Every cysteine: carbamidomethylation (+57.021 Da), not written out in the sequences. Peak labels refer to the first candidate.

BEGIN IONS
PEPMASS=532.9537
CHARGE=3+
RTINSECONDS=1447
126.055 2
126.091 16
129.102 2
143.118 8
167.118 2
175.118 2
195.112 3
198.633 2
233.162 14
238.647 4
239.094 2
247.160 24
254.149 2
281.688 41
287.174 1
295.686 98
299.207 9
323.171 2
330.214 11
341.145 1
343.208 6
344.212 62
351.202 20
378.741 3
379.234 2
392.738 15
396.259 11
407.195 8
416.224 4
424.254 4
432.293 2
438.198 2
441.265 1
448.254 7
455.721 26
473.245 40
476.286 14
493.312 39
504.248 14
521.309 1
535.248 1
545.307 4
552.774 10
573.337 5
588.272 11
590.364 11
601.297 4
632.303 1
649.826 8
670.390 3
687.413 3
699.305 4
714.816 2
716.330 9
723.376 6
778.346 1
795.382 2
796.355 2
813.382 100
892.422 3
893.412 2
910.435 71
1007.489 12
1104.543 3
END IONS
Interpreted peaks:
* 813.382 = y8
* 295.686 = b5++
* 910.435 = y9
* 344.212 = b6++
* 473.245 = y5
* 493.312 = b4
* 455.721 = y9++
* 247.160 = b4++
* 392.738 = b7++
* 476.286 = b4-NH3
* 504.248 = y10++
* 1007.489 = y10
* 588.272 = y6
* 396.259 = b3
* 590.364 = b5
* 552.774 = y11++
* 716.330 = y7
* 299.207 = b2
* 407.195 = y8++
* 649.826 = y13++
* 143.118 = a1
* 573.337 = b5-NH3
* 238.647 = b4-NH3++
* 699.305 = y7-NH3
* 416.224 = y4
* 601.297 = y12++
* 195.112 = internal-PP
* 670.390 = b6-NH3
* 892.422 = y9-H2O
* 1104.543 = y11
* 687.413 = b6
* 893.412 = y9-NH3
* 438.198 = internal-PPQD
* 379.234 = b3-NH3
* 175.118 = y1
* 167.118 = internal-PP-CO
* 796.355 = y8-NH3
* 323.171 = internal-PPQ
* 198.633 = b3++
* 535.248 = internal-PPPQD
* 441.265 = b8++
* 632.303 = internal-PPPPQD
* 341.145 = internal-PQD
* 287.174 = b5-NH3++
Call: (+42.01)-KKPPPPPPQDGPGSR
Reliability: confident
Mods: acetylation on the N-terminus
Chemical formula: C71H113N21O21
Precursor mass error: -1.7 ppm
Matched intensity: 82%
Cleavages seen: 11 of 14
From protein: E3 ubiquitin-protein ligase Jade-2 (JADE2, Q9NQC1)
Residues: 604-618
Species: Homo sapiens
Observed mass: 1595.839 Da
Order not shown by the fragments: K1-K2, P12-S14

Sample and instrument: Sample species: Homo sapiens. Digestion: trypsin. The spectra were recorded with HCD fragmentation.